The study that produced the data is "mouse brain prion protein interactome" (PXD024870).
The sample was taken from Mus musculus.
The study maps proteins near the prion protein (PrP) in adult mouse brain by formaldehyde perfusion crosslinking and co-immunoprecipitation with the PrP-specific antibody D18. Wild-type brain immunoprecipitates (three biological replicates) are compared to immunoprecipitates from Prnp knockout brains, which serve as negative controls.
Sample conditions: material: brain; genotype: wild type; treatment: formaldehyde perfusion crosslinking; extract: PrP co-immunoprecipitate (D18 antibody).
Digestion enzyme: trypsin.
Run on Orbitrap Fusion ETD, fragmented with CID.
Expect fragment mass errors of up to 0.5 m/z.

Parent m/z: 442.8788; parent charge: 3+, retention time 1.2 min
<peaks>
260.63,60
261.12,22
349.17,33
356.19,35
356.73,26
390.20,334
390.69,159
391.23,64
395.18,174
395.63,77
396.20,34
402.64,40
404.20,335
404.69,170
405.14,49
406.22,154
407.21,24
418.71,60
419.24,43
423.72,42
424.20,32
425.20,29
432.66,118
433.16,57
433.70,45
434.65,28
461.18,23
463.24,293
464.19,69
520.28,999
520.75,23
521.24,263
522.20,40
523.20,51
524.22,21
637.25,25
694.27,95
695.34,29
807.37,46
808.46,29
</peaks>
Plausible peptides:
* YGEIGSSDEITR [very low, 30%]
* QFEHQHSATGGK [very low, 5%]
* anything else [medium, 65%]
Measured neutral mass: 1325.615 Da
Interpreted peaks, assuming the first:
- 520.28: b5
- 404.20: y7^2
- 463.24: b4
- 395.18: y7-H2O^2
- 432.66: y8^2
- 694.27: b7
- 464.19: b4 iso1
- 807.37: y7
- 808.46: y7 iso1
- 695.34: b7 iso1